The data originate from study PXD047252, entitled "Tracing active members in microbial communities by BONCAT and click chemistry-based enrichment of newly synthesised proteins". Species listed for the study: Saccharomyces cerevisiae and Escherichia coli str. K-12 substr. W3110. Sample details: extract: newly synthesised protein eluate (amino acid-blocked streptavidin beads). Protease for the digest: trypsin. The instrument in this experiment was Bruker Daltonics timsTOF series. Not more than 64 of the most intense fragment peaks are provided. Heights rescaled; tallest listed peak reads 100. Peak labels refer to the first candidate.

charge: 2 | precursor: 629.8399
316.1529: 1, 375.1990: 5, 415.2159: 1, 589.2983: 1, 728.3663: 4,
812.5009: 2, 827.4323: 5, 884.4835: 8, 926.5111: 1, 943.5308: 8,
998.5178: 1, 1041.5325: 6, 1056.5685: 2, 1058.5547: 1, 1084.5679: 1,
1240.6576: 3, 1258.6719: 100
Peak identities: 375.1990: y3 +AER | 589.2983: y5 +VD | 943.5308: y8 +VVR | 1058.5547: y9 +D | 316.1529: b3 +SLD | 415.2159: b4 +V | 884.4835: b8 | 1084.5679: b10 +AE | 728.3663: y6-NH3 | 827.4323: y7-NH3 | 926.5111: y8-NH3 | 1041.5325: y9-NH3 | 1056.5685: a10 | 1258.6719: precursor
First choice: SLDVVRVDAER
Reliability: 0.99
Modified residues: none
Molecular formula: C52H91N17O19
Precursor mass error: -2.0 ppm
Share of listed intensity explained: 96%
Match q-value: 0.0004
Protein match: Large ribosomal subunit protein uL3 (rplC, P60440)
Organism: Escherichia coli
Observed mass: 1257.665 Da
Cleavage: one end was not made by the enzyme
Residues whose order the peaks leave open: S1-L2, V5-R6, V7-D8, A9-E10